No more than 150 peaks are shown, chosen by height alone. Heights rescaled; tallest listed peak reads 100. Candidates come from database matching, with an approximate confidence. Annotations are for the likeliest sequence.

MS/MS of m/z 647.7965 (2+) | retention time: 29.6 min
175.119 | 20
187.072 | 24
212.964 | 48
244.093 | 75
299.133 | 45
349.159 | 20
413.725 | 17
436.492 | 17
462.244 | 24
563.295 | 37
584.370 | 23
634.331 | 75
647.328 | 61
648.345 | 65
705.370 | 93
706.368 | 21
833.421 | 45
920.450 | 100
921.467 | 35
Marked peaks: 175.119 y1, 349.159 y2, 462.244 y3, 563.295 y4, 634.331 y5, 705.370 y6, 833.421 y7, 920.450 y8, 187.072 b2, 244.093 b3, 706.368 y6 isotope
Proposed peptide: GEGMSQAATIC(pam)R
Assignment confidence: 0.99
Elemental formula: C50H87N17O19S2
Mass error: -1.6 ppm
Intensity explained: 63%
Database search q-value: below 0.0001
Neutral mass: 1293.578 Da

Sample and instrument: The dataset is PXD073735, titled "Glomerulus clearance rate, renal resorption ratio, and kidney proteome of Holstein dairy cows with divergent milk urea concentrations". The sample was sourced from Bos taurus. Experimental condition: strain: German Holstein; material: kidney cortex and medulla; medium: total mixed ration, 15% crude protein. Cleaved with trypsin. Data acquired on Q Exactive HF.